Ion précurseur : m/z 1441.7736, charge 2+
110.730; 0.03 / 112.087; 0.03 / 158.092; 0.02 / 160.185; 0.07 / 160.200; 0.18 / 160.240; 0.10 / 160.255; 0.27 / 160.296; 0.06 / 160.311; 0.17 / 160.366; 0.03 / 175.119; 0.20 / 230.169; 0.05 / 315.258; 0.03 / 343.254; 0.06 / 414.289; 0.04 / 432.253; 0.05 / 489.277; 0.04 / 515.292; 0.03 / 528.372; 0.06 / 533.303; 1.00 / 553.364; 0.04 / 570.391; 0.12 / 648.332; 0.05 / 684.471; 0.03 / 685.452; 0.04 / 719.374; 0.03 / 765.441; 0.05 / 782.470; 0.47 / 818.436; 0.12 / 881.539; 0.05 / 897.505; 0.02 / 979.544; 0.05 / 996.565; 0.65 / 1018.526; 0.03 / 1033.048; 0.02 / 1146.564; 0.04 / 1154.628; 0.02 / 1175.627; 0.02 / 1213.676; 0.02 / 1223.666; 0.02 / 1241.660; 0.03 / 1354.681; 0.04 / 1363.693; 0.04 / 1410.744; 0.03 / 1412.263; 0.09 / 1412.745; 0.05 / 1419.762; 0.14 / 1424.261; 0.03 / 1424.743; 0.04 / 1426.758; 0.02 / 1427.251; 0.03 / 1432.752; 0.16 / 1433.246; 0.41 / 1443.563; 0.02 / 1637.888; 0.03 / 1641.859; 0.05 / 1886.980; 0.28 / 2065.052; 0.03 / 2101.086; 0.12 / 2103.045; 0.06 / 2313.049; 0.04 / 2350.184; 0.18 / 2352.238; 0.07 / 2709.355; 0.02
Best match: (tmt)-IARPDVDSASPVTVVGAAEVADTGTVR - very high, 99%
Modified residues: a TMT 6/10/11-plex tag on the N-terminus
Elemental formula: C120[13C]4H209N34[15N]O43
Calculated monoisotopic mass: 2881.5348 Da
Intensity explained: 71%
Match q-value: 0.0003
Protein match: TonB-dependent receptor (D0Y83_06860, A0A5P6NAG9)
Protein's organism: Qipengyuania flava
Stretches of unproven order: P4-D5, S8-A9, P11-V14, A18-E19, G24-V26
Fragment ions:
imm(R-NH3) 112.087
y1-NH3 158.092
y1 175.119
tag ion 230.169
a1 315.258
b1 343.254
b2 414.289
y4 432.253
y5-H2O 515.292
y5 533.303
b3-NH3 553.364
b3 570.391
y6 648.332
y7 719.374
b5-NH3 765.441
b5 782.470
y8 818.436
b6 881.539
b16^2+ 897.505
b7-NH3 979.544
b7 996.565
y10 1018.526
b19^2+ 1033.048
y12 1146.564
b9 1154.628
b22^2+ 1175.627
a10 1213.676
b10-H2O 1223.666
b10 1241.660
b12-H2O 1419.762
p-H2O^2+ 1432.752
p-NH3^2+ 1433.246
b14 1637.888
y17 1641.859
y20 1886.980
y22 2101.086

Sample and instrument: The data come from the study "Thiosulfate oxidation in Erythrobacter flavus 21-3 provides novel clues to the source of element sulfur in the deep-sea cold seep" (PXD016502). Organism(s): Qipengyuania flava. The sample: strain: 21-3; genome: CP032228; material: cells; genotype: wild type; medium: 2216E marine broth in artificial seawater. Protease: trypsin. Setup: Q Exactive Plus, HCD.